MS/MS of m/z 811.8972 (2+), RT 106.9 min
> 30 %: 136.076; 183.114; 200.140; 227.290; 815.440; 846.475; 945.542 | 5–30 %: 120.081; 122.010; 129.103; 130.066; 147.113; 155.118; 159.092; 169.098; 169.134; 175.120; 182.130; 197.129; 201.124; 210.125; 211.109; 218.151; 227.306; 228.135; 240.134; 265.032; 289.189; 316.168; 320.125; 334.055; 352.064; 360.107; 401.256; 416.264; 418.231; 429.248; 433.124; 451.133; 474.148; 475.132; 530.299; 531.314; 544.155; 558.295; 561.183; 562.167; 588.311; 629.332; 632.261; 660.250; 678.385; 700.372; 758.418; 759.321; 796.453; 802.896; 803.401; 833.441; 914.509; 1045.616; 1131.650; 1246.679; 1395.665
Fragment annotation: 147.113 = y1 | 218.151 = y2 | 289.189 = y3 | 418.231 = y4 | 531.314 = y5 | 678.385 = y6 | 846.475 = y8 | 945.542 = y9 | 1131.650 = y11 | 1246.679 = y12 | 1395.665 = y13 | 228.135 = b2 | 129.103 = y1-H2O | 201.124 = y2-NH3 | 210.125 = b2-H2O | 211.109 = b2-NH3 | 360.107 = b3-NH3 | 474.148 = b4-H2O | 475.132 = b4-NH3 | 561.183 = b5-H2O | 562.167 = b5-NH3 | 660.250 = b6-H2O | 759.321 = b7-H2O | 200.140 = a2 | 802.896 = precursor-H2O++ | 169.098 = PA internal | 169.134 = VP-CO internal | 197.129 = VP internal | 265.032 = C[Methylthio]D internal | 316.168 = PAF internal | 334.055 = C[Methylthio]DS-H2O internal | 352.064 = C[Methylthio]DS internal | 429.248 = PAFL internal | 451.133 = VC[Methylthio]DS internal | 558.295 = PAFLE internal | 629.332 = PAFLEA internal | 120.081 = imm F | 803.401 = precursor-H2O++ isotope
Shortlist:
- QVC[Methylthio]DSVVPAFLEAAK	0.99
Modified residues: methylthio (MMTS) blocking on C3; Formula: C71H115N17O22S2; Mass error: -2.8 ppm; Explained intensity: 64%; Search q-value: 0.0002; Measured neutral mass: 1621.780 Da; Stretches of unproven order: Q1-V2, S5-V6, P8-A9

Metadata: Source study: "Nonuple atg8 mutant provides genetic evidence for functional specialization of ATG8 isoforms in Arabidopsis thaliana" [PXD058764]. The specimen is from Arabidopsis thaliana. Protein cleavage by trypsin. Measured on Orbitrap Exploris 480 (HCD).